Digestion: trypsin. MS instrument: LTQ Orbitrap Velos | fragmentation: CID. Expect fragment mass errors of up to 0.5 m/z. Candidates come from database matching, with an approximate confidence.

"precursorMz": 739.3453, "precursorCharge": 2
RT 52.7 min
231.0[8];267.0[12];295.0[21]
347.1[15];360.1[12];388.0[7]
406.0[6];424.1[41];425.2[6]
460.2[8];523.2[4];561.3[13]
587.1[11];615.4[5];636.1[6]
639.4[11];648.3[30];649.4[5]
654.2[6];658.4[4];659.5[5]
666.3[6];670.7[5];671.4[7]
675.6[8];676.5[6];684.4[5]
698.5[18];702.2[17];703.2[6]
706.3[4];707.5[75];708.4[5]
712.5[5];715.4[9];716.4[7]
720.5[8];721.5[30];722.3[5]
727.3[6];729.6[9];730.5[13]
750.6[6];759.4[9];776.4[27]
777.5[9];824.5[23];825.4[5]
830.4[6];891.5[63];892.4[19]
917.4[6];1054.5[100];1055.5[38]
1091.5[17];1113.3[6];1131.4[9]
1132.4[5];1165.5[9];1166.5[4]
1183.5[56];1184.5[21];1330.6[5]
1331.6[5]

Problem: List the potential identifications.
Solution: M(+15.99)FEYDQSTLSLK
Assignment confidence: 99%

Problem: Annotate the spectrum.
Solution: 347.1: y3 | 460.2: y4 | 561.3: y5 | 648.3: y6 | 776.4: y7 | 891.5: y8 | 1054.5: y9 | 1183.5: y10 | 1330.6: y11 | 295.0: b2 | 424.1: b3 | 587.1: b4 | 702.2: b5 | 830.4: b6 | 917.4: b7 | 1131.4: b9 | 759.4: y7-NH3 | 1165.5: y10-H2O | 406.0: b3-H2O | 1113.3: b9-H2O | 267.0: a2 | 730.5: precursor-H2O++ | 425.2: b3 isotope | 649.4: y6 isotope | 703.2: b5 isotope | 777.5: y7 isotope | 892.4: y8 isotope | 1055.5: y9 isotope | 1132.4: b9 isotope | 1184.5: y10 isotope